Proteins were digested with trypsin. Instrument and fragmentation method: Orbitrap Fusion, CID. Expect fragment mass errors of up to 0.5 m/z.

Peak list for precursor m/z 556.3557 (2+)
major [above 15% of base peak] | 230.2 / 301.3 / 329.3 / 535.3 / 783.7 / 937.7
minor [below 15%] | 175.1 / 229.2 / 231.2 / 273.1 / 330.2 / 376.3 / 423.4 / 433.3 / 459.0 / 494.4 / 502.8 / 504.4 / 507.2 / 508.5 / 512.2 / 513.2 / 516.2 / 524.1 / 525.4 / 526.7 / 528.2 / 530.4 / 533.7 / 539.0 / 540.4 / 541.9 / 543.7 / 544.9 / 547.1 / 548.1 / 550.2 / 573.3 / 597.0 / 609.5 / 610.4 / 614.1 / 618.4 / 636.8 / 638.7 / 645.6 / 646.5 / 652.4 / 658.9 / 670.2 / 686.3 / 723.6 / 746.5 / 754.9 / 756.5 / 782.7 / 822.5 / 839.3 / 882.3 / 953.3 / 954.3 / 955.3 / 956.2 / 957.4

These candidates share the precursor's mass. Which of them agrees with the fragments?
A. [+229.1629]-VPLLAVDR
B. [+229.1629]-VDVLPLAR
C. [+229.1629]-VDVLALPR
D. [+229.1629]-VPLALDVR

[+229.1629]-VPLLAVDR, labeled A. For the b and y ions, the match counts are 11 for A, 5 for B, 5 for C and 9 for D.

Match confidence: confident
Ion assignments: 175.1 y1, 273.1 y2-NH3, 301.3 a1, 329.3 b1, 539.0 b3, 573.3 y5, 652.4 b4, 686.3 y6, 723.6 b5, 783.7 y7, 822.5 b6, 937.7 b7